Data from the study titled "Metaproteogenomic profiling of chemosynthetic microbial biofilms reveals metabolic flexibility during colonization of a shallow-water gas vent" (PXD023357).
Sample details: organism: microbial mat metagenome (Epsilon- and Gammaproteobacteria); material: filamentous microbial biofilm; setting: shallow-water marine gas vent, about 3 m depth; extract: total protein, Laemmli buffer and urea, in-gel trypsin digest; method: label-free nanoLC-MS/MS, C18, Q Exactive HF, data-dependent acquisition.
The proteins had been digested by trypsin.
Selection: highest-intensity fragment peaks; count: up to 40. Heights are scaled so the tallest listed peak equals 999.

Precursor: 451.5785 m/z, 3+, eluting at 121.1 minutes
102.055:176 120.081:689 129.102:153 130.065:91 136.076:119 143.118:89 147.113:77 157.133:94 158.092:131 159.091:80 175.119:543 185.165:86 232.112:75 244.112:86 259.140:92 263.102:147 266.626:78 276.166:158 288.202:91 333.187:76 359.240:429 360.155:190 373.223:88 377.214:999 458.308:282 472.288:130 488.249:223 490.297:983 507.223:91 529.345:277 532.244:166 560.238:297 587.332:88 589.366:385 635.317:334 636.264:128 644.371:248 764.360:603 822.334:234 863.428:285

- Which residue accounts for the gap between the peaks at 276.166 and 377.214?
  Observed difference: 101.048. Matching residue: threonine (T). Residue mass: 101.048.

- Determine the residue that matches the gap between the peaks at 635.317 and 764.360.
  Observed difference: 129.043. Matching residue: glutamate (E). Residue mass: 129.043.

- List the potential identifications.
  KPFDFEVLTTR
Posterior probability: 0.99

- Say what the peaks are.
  {"175.119": "y1", "276.166": "y2", "377.214": "y3", "490.297": "y4", "589.366": "y5", "373.223": "b3", "488.249": "b4", "635.317": "b5", "764.360": "b6", "863.428": "b7", "158.092": "y1-NH3", "259.140": "y2-NH3", "472.288": "y4-H2O", "263.102": "int. FD", "360.155": "int. PFD", "507.223": "int. PFDF", "636.264": "int. PFDFE", "102.055": "imm(E)", "120.081": "imm(F)"}
Apparently also in the isolation window: RC[+57.0215]GWFDAVALR/3 at m/z 450.90, with y2 288.202, y3 359.240, y4 458.308, y5 529.345, b4 560.238, y6 644.371, b6 822.334